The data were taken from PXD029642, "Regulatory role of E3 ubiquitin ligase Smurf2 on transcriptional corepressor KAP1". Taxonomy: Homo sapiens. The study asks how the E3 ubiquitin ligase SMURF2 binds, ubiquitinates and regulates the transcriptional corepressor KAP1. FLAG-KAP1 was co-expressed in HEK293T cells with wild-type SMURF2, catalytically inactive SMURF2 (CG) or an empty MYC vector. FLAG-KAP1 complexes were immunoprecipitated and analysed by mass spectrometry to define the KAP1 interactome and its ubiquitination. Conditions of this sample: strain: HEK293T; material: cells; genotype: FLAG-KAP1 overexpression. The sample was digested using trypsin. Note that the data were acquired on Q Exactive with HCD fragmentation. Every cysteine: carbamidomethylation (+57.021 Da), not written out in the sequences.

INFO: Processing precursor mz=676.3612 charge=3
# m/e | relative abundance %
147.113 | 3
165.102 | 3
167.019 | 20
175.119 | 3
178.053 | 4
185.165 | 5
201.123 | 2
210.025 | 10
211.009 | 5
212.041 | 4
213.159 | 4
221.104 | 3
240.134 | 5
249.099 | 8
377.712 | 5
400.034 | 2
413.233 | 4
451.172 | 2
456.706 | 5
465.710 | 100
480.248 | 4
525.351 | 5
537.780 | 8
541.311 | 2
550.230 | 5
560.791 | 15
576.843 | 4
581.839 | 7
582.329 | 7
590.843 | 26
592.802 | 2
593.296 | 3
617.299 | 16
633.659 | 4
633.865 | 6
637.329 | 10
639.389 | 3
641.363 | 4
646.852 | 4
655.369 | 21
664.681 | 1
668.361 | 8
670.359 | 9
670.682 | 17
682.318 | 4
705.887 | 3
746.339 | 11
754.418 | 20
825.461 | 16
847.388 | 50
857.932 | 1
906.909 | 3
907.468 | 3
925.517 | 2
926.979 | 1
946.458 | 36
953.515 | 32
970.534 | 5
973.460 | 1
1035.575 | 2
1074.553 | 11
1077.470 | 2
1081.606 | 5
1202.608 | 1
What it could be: {"GRVLVNDAQKVTEGQQER": 0.99}
Mods: none; Formula: C83H143N29O30; Calculated monoisotopic mass: 2026.0556 Da; Share of listed intensity explained: 56%; Cleavages seen: 12 of 17; Protein: Transcription intermediary factor 1-beta (TRIM28, Q13263); Location: 310-327; Measured neutral mass: 2026.062 Da; Stretches of unproven order: G1-R2, L4-V5, G14-E17
Fragment annotation:
* 175.119 = y1
* 185.165 = internal VL-CO
* 201.123 = internal VT
* 213.159 = internal VL
* 377.712 = b7²⁺
* 413.233 = b8²⁺
* 525.351 = b5
* 537.780 = y9²⁺
* 541.311 = b10²⁺
* 581.839 = b11-H2O²⁺
* 582.329 = b11-NH3²⁺
* 590.843 = b11²⁺
* 592.802 = y10-H2O²⁺
* 593.296 = y10-NH3²⁺
* 617.299 = y5
* 637.329 = y11²⁺
* 639.389 = b6
* 641.363 = b12²⁺
* 670.359 = parent-H2O³⁺
* 670.682 = parent-NH3³⁺
* 705.887 = b13²⁺
* 746.339 = y6
* 754.418 = b7
* 825.461 = b8
* 847.388 = y7
* 857.932 = y15²⁺
* 907.468 = y16²⁺
* 925.517 = a9
* 926.979 = b17²⁺
* 946.458 = y8
* 953.515 = b9
* 1074.553 = y9
* 1081.606 = b10
* 1202.608 = y10